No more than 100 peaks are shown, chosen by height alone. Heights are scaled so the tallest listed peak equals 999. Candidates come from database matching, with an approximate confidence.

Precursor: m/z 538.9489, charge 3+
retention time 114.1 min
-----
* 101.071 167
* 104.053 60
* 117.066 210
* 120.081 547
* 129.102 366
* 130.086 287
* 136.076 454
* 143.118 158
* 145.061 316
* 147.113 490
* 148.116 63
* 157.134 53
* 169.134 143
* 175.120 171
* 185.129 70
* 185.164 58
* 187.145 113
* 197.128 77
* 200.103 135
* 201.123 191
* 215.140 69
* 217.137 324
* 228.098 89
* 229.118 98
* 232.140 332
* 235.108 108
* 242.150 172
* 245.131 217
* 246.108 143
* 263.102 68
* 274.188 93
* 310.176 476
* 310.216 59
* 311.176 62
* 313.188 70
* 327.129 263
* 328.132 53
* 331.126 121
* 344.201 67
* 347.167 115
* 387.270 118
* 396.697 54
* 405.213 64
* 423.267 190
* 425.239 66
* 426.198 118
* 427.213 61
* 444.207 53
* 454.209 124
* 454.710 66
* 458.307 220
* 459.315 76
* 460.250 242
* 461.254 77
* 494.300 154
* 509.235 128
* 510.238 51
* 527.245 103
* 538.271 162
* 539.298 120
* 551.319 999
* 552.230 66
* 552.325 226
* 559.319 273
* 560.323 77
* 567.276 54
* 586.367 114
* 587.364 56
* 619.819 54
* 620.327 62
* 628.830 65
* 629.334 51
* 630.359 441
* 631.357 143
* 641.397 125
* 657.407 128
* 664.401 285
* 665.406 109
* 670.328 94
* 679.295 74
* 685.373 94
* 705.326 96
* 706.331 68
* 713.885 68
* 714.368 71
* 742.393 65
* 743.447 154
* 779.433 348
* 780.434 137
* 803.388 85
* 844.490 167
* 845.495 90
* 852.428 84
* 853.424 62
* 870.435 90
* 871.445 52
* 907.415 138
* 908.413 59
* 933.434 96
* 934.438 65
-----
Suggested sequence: SGTIGPSVIDIGALYK and an aluminium ion in place of three protons (+23.958 Da), position not fixed by the fragments 0.90
Peaks accounted for: 117.07 (a2) | 129.10 (y1-18) | 130.09 (y1-17) | 136.08 (Imm-Y) | 145.06 (b2) | 147.11 (y1) | 148.12 (y1 isotope) | 228.10 (b3-18) | 242.15 (internal-IGA) | 246.11 (b3) | 310.18 (y2) | 405.21 (internal-GALY) | 423.27 (y3) | 494.30 (y4) | 551.32 (y5) | 552.33 (y5 isotope) | 619.82 (y12-18^2) | 628.83 (y12^2) | 629.33 (y12^2 isotope) | 664.40 (y6) | 665.41 (y6 isotope) | 685.37 (y13^2) | 803.39 (y7) | 933.43 (b10-18) | 934.44 (b10-18 isotope)

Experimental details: Digestion of the proteins employed trypsin. The spectra come from Orbitrap Exploris 480, and fragmentation was by HCD.